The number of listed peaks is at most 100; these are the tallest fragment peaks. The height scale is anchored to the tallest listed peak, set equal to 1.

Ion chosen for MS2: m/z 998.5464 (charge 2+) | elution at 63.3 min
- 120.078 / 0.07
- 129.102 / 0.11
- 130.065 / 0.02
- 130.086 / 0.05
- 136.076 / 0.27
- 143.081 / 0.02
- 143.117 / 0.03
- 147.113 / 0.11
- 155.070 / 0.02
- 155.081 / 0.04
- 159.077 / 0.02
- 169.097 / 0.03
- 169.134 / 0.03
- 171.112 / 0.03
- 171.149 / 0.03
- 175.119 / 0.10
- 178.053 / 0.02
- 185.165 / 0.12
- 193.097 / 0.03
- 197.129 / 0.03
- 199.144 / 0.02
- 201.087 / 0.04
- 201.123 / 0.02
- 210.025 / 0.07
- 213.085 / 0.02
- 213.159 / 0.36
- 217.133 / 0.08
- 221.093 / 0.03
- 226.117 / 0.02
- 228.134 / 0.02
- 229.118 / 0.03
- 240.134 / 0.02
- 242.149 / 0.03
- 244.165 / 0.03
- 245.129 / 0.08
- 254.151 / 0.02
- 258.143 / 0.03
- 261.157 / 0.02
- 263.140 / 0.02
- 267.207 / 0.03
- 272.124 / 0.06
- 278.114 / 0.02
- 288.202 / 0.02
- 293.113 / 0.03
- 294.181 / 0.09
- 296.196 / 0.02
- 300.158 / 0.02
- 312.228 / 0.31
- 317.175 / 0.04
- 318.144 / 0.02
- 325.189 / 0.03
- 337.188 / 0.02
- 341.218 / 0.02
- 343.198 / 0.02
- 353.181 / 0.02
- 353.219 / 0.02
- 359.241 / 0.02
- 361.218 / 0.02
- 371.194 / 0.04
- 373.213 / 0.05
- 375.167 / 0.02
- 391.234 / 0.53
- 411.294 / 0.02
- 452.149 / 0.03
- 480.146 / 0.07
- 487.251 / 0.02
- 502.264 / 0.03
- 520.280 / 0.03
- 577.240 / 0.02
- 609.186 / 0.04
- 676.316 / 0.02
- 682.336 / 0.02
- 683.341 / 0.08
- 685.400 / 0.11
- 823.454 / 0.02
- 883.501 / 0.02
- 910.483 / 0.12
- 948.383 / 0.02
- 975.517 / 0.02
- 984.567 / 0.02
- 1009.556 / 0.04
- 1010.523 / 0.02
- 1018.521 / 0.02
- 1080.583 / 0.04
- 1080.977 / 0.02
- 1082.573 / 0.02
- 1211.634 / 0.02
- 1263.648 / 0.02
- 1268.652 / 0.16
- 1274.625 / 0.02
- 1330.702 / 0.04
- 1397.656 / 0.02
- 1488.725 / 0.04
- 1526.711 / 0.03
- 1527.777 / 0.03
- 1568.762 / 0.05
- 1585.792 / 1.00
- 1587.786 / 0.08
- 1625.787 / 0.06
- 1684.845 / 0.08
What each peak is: 175.119 (y_1 +R) | 288.202 (y_2 +L) | 359.241 (y_3 +A) | 823.454 (y_7) | 910.483 (y_8 +S) | 1009.556 (y_9 +V) | 1080.583 (y_10 +A) | 1211.634 (y_11 +M) | 1268.652 (y_12 +G) | 1488.725 (y_14 +GY) | 1585.792 (y_15 +P) | 1684.845 (y_16 +V) | 213.159 (b_2 +VI) | 312.228 (b_3 +V) | 411.294 (b_4 +V) | 1568.762 (y_15-NH3) | 185.165 (a_2) | 143.117 (internal AV-CO) | 155.081 (internal PG) | 169.134 (internal VP-CO) | 171.112 (internal AV) | 171.149 (internal VV-CO) | 193.097 (internal GY-CO) | 197.129 (internal VP) | 199.144 (internal VV) | 221.093 (internal GY) | 240.134 (internal AVS-H2O) | 254.151 (internal VPG) | 258.143 (internal AVS) | 278.114 (internal GYG) | 296.196 (internal VVP) | 318.144 (internal PGY) | 353.219 (internal VVPG) | 375.167 (internal PGYG) | 577.240 (internal PGYGMA) | 136.076 (Imm-Y)
Call: VIVVPGYGMAVSQAQHALR (secure)
Molecular formula: C89H146N26O24S; Theoretical neutral mass: 1995.0724 Da; Precursor mass error: +2.9 ppm; Matched intensity: 53%; Cleavages seen: 13 of 18; Source protein: NAD(P) transhydrogenase subunit beta (MELA_03047, A0A564ZPR8); Residues: 305-323; Measured neutral mass: 1995.078 Da; Residues the ladder does not order: V1-I2, G6-Y7, Q13-H16

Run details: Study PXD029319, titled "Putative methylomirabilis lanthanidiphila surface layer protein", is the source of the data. Sample origin: Candidatus Methylomirabilis lanthanidiphila. Sample conditions: material: enriched S-layer patches from bioreactor enrichment culture; medium: nitrite mineral medium with methane; extract: S-layer enrichment (SDS boiling, ultracentrifugation). Digestion was done with trypsin. Acquired on Q Exactive.